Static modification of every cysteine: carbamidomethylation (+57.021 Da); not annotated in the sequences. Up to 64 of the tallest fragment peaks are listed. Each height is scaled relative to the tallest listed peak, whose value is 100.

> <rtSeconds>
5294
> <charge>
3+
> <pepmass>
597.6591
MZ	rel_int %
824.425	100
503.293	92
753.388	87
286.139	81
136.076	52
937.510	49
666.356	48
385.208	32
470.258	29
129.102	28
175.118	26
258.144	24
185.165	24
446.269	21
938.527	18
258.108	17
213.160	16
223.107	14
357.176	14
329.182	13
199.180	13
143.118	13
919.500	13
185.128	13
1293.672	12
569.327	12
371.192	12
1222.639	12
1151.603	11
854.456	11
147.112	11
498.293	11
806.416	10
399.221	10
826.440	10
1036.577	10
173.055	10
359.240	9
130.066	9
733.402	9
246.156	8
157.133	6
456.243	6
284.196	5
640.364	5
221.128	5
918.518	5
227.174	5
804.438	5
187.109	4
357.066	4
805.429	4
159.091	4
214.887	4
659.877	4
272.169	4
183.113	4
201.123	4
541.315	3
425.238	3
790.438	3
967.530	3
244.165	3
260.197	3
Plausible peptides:
  DGIVIAADVLASYGSLAR | confident
Modifications: none
Elemental formula: C79H131N21O26
Bond coverage: 16 of 17
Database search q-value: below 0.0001
Protein match: Proteasome subunit beta (100116961, A0A7M7G353)
Peak labels:
136.08: Y immonium
157.13: internal IA-28
173.06: b2
175.12: y1
183.11: internal SL-18
185.13: internal IA
185.17: internal IV-28
201.12: internal SL
213.16: internal IV
246.16: y2
258.11: internal AAD
258.14: a3
284.20: internal VIA
286.14: b3
329.18: internal GSLA
357.18: internal AADV
359.24: y3
371.19: internal IAAD
385.21: b4
399.22: internal ADVL
446.27: y4
498.29: b5
503.29: y5
569.33: b6
640.36: b7
666.36: y6
753.39: y7
806.42: y8-18
824.43: y8
854.46: b9
919.50: y9-18
937.51: y9
1036.58: y10
1151.60: y11
1222.64: y12
1293.67: y13

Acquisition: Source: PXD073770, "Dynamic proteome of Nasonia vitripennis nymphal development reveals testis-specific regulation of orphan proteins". Derived from Nasonia vitripennis. Digest: trypsin. The peptides were measured on Q Exactive HF.